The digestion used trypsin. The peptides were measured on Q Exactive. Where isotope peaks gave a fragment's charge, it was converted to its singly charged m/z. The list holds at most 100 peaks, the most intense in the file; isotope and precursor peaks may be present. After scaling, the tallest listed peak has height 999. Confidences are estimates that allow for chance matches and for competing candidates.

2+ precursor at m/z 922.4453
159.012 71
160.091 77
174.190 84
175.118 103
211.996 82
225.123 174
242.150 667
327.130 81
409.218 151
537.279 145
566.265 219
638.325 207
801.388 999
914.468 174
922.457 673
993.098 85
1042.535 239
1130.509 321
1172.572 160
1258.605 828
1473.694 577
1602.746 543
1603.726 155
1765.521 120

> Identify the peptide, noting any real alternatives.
{"LQESQSEQIYTQAYR": "secure, 99%"}

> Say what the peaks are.
y6 = 801.39; y10 = 1258.61; b2 = 242.15; y12 = 1473.69; y13 = 1602.75; y8 = 1042.54; y5 = 638.33; y7 = 914.47; b2-NH3 = 225.12; y3 = 409.22; y4 = 537.28; y1 = 175.12

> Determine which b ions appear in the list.
b2.